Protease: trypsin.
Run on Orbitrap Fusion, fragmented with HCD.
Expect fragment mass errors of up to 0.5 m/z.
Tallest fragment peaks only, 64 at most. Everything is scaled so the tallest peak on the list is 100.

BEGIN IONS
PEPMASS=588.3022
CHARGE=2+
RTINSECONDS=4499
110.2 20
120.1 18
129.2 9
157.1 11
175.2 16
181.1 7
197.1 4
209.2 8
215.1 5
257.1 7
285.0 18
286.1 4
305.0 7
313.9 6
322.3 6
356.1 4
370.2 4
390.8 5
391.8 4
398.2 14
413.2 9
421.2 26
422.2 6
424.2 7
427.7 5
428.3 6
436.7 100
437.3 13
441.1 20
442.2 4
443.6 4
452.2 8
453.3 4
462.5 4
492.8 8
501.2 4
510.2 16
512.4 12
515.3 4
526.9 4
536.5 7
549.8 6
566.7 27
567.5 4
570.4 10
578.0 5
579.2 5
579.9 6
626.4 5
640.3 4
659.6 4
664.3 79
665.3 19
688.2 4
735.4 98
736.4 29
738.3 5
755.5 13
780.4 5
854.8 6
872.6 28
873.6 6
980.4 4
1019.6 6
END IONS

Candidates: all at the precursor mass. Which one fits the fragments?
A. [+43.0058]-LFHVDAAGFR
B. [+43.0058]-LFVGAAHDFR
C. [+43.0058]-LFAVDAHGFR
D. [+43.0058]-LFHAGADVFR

D, i.e. [+43.0058]-LFHAGADVFR.

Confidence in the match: 0.85
Fragment ions: H immonium at 110.2, F immonium at 120.1, a1 at 129.2, b1 at 157.1, y1 at 175.2, y2 at 322.3, a3 at 413.2, y3 at 421.2, y3 isotope at 422.2, y8^2+ at 436.7, b3 at 441.1, b3 isotope at 442.2, y9^2+ at 510.2, b4 at 512.4, y4 at 536.5, b6 at 640.3, y6 at 664.3, y6 isotope at 665.3, y7 at 735.4, y7 isotope at 736.4, b7 at 755.5, y8 at 872.6, y8 isotope at 873.6, y9 at 1019.6